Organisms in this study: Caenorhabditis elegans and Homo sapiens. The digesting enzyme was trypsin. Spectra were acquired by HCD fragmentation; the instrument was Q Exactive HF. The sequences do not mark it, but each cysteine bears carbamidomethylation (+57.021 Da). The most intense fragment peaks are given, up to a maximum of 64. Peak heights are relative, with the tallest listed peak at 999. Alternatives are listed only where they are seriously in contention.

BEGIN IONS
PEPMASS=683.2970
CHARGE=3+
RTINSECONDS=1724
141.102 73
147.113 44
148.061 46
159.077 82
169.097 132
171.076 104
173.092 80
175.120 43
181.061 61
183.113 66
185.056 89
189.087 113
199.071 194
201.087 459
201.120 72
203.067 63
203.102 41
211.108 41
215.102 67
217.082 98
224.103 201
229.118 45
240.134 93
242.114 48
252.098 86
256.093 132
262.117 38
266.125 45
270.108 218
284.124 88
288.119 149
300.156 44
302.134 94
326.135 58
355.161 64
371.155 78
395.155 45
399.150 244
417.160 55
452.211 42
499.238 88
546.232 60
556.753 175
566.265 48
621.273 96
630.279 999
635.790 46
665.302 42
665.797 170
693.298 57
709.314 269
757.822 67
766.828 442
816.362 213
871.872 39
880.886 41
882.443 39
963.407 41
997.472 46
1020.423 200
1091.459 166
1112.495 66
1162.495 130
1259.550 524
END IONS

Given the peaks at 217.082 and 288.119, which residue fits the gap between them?
The spacing of 71.037 matches alanine (A), whose residue mass is 71.037.

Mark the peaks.
* 148.061 = y1 +E
* 963.407 = y8
* 1020.423 = y9 +G
* 1091.459 = y10 +A
* 546.232 = y10²⁺
* 1162.495 = y11 +A
* 1259.550 = y12 +P
* 630.279 = y12²⁺
* 665.797 = y13²⁺ +A
* 709.314 = y14²⁺ +S
* 766.828 = y15²⁺ +D
* 816.362 = y16²⁺ +V
* 880.886 = y17²⁺ +E
* 217.082 = b2 +ES
* 288.119 = b3 +A
* 417.160 = b4 +E
* 621.273 = y12-H2O²⁺
* 757.822 = y15-H2O²⁺
* 871.872 = y17-H2O²⁺
* 199.071 = b2-H2O
* 270.108 = b3-H2O
* 399.150 = b4-H2O
* 189.087 = a2
* 141.102 = int(AP-CO)
* 159.077 = int(SA)
* 169.097 = int(AP)
* 173.092 = int(AE-CO)
* 185.056 = int(DS-H2O)
* 201.087 = int(AE)
* 203.067 = int(DS)
* 211.108 = int(EV-H2O)
* 215.102 = int(VD)
* 229.118 = int(EV)
* 240.134 = int(APA)
* 284.124 = int(VDS-H2O)
* 300.156 = int(AEV)
* 302.134 = int(VDS)
* 371.155 = int(DSAP)

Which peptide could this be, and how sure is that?
ESAEVDSAPAAGGRKDEDDE
Reliability: 99%

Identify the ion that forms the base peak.
The peak at m/z 630.279 comes from y12²⁺, that is, the last 12 residues (PAAGGRKDEDDE), charge 2+.

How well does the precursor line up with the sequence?
Error +3.8 ppm vs. calculated m/z 683.2944.

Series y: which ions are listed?
y1, y8, y9, y10, y11, y12, y13, y14, y15, y16 and y17.

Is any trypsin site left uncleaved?
2 skipped, after R14 and K15.